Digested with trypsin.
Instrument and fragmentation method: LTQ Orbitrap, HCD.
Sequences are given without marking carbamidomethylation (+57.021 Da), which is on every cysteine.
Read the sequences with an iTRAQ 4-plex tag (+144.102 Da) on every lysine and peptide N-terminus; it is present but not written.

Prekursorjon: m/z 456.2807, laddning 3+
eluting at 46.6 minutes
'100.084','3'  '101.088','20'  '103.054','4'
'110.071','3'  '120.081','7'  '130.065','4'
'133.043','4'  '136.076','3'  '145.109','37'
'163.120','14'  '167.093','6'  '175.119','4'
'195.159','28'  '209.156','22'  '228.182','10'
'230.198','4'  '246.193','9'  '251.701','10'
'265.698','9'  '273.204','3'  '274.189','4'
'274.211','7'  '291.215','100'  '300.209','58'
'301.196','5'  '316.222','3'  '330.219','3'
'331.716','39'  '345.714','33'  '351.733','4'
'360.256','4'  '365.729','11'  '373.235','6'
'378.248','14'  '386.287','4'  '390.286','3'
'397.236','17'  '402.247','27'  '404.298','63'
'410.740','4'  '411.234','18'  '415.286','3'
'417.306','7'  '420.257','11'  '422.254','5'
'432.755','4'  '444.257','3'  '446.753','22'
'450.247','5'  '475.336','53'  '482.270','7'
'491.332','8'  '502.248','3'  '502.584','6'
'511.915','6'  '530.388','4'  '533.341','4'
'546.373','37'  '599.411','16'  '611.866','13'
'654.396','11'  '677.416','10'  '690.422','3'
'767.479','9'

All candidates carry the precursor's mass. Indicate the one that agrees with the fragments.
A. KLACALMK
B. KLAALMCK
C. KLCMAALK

C, that is, KLCMAALK. Matches (b and y ions) = 6 for A, 5 for B and 14 for C.

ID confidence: 99%
Marked peaks:
291.215: y1
404.298: y2
475.336: y3
546.373: y4
677.416: y5
417.306: b1
209.156: b1^2+
530.388: b2
265.698: b2^2+
690.422: b3
345.714: b3^2+
411.234: b4^2+
446.753: b5^2+
482.270: b6^2+
273.204: y1-H2O
274.189: y1-NH3
386.287: y2-H2O
133.043: immonium C(cam)
145.109: intact tag